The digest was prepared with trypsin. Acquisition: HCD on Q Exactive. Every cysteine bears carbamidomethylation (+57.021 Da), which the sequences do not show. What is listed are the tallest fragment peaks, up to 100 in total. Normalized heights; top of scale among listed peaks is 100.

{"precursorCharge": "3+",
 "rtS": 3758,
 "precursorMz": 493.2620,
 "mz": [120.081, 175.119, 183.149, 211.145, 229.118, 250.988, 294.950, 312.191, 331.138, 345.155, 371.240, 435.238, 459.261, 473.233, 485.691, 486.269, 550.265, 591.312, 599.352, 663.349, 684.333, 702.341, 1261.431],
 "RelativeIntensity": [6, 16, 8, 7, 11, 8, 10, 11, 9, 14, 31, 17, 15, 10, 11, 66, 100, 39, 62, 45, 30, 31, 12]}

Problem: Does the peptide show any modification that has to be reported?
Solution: Yep: oxidation on M10.

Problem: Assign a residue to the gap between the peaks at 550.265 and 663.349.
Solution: Taking the difference yields 113.084, in agreement with leucine or isoleucine (L/I), residue mass 113.084.

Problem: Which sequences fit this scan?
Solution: {"TPLFDQIIDM(ox)LR": "99%"}

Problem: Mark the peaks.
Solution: y1 175.12; y3 435.24; y4 550.27; y5 663.35; b3 312.19; b4 459.26; b6 702.34; y3-CH4SO 371.24; y4-CH4SO 486.27; y5-CH4SO 599.35; b6-H2O 684.33; int PL-CO 183.15; int PL 211.15; int ID 229.12; Imm-F 120.08

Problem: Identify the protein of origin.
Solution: Delta-1-pyrroline-5-carboxylate synthase (ALDH18A1, P54886), residues 627 to 638.

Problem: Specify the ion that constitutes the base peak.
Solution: The peak at m/z 550.265 is assigned to y4, which represents the last 4 residues (DMLR), charge 1+.

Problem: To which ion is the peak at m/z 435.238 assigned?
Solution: The identity of the m/z 435.238 peak is y3: the last 3 residues (MLR), charge 1+.

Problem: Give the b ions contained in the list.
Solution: b3, b4 and b6.